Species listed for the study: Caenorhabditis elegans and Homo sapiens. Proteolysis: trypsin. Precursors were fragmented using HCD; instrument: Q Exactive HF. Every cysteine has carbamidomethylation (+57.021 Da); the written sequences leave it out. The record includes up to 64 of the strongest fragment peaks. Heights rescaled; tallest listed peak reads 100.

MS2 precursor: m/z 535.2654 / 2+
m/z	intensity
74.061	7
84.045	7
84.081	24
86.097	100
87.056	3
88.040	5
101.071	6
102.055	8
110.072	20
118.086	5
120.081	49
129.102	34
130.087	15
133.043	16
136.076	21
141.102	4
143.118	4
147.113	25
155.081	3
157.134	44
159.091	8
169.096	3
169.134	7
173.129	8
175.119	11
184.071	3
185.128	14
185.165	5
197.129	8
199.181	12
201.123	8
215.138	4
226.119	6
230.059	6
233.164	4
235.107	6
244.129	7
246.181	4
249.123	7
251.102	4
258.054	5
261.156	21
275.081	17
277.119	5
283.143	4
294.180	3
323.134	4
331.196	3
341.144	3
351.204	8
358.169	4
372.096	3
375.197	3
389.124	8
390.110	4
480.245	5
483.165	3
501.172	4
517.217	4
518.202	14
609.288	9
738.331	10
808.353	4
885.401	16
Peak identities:
| m/z | ion |
|---|---|
| 84.045 | immonium E-H2O |
| 84.081 | immonium K-NH3 |
| 86.097 | immonium L/I |
| 102.055 | immonium E |
| 120.081 | immonium F |
| 129.102 | y1-H2O |
| 130.087 | y1-NH3 |
| 147.113 | y1 |
| 157.134 | a2 |
| 185.128 | b2 |
| 249.123 | internal FE-CO |
| 277.119 | internal FE |
| 294.180 | y2 |
| 351.204 | y3 |
| 480.245 | y4 |
| 609.288 | y5 |
| 738.331 | y6 |
| 885.401 | y7 |
Top candidate: ALFEEEGFK
Match confidence: high, 99%
Modified residues: none
Precursor mass error: +3.2 ppm
Explained intensity: 55%
Bonds covered: 7 of 8
Source protein: PHD-type domain-containing protein (CELE_F53H1.4, O45075)
Position in protein: 1078-1086
Taxon: Caenorhabditis elegans
Residues the ladder does not order: A1-L2